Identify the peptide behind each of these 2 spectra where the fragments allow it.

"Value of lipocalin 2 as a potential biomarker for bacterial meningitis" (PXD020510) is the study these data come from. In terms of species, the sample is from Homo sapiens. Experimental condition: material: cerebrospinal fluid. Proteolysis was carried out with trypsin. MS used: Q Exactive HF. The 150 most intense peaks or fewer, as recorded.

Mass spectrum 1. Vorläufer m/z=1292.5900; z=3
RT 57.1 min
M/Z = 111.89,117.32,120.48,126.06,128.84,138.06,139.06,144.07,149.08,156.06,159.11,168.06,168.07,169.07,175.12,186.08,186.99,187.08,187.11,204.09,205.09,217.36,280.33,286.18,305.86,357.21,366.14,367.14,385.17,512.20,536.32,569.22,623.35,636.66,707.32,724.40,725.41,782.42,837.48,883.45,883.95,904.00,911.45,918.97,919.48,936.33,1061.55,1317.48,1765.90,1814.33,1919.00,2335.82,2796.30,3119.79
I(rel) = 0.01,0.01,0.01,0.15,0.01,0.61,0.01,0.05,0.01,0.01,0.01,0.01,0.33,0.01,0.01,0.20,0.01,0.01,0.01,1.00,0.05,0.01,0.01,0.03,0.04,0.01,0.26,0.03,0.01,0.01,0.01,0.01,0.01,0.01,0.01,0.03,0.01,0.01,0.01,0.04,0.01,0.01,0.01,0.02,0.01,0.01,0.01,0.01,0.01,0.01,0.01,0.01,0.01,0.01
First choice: unidentified
Neutral mass: 3874.748 Da

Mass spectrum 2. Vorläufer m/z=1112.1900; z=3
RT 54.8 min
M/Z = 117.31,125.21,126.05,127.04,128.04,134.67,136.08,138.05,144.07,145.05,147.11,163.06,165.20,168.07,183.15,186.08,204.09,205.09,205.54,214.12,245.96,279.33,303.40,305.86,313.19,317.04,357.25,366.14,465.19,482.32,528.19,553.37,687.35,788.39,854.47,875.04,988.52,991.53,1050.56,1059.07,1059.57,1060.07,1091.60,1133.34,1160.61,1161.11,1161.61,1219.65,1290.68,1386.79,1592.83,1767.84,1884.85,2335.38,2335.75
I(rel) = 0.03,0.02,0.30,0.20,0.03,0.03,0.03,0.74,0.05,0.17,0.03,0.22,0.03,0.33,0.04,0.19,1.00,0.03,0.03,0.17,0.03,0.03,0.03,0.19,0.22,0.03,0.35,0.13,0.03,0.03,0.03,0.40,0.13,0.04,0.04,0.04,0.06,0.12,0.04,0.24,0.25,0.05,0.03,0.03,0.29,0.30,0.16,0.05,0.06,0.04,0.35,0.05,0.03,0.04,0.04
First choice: VNVVN(+1216.42)STLAEVHWDPVPLK picked at isotope +1
Match probability: 90%
Intensity explained: 68% | From protein: Neuronal cell adhesion molecule (NRCAM, Q92823) | Taxon: Homo sapiens | Neutral mass: 3333.548 Da (M+1 peak)
Explained peaks: 147.11 -> y1, 357.25 -> y3, 553.37 -> y5, 854.47 -> y7, 991.53 -> y8, 1219.65 -> y10, 1290.68 -> y11, 214.12 -> b2, 313.19 -> b3, 138.05 -> HexNAc fragment oxonium, 144.07 -> HexNAc fragment oxonium, 168.07 -> HexNAc-2H2O oxonium, 186.08 -> HexNAc-H2O oxonium, 204.09 -> HexNAc oxonium, 366.14 -> HexHexNAc oxonium, 528.19 -> Hex2HexNAc oxonium, 1059.07 -> Y0(2+), 1160.61 -> Y1(2+), 205.09 -> HexNAc oxonium+i, 1059.57 -> Y0(2+)+i, 1060.07 -> Y0(2+)+2i, 1161.11 -> Y1(2+)+i, 1161.61 -> Y1(2+)+2i